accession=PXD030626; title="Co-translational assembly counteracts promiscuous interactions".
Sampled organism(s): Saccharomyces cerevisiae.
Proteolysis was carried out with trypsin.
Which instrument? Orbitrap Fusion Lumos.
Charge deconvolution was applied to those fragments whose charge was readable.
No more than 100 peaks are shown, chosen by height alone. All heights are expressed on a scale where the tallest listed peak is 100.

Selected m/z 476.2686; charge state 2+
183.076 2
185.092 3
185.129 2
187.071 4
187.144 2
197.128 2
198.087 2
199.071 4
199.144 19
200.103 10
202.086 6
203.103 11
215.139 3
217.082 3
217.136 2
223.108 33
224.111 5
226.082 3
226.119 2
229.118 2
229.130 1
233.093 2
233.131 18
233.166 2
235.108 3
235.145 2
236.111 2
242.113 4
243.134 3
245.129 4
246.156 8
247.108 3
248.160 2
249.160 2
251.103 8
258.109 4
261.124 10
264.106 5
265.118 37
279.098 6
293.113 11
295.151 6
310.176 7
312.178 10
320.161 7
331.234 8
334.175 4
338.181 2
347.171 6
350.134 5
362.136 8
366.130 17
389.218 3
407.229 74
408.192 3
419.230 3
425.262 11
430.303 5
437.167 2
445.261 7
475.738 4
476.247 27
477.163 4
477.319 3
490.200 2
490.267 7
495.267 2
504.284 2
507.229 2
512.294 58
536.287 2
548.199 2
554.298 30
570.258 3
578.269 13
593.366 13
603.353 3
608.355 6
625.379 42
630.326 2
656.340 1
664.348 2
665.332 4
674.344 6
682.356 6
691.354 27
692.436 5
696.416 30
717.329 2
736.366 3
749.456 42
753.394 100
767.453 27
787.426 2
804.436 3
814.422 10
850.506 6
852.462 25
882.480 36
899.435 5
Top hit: VVAQFPYK (confidence 99%)
Chemical formula: C47H70N10O11; Theoretical neutral mass: 950.5226 Da; Mass error: +0.1 ppm; Bond coverage: 6 of 7; Source protein: Myosin tail region-interacting protein MTI1 (BBC1, P47068); Protein's organism: Saccharomyces cerevisiae; Neutral mass: 950.523 Da; Stretches of unproven order: Y7-K8
Assigned peaks: 199.14 [b2] | 310.18 [y2] | 347.17 [int(AQF)] | 389.22 [y3-18] | 407.23 [y3] | 408.19 [int(FPY)] | 536.29 [y4-18] | 554.30 [y4] | 665.33 [y5-17] | 682.36 [y5] | 736.37 [y6-17] | 753.39 [y6] | 852.46 [y7]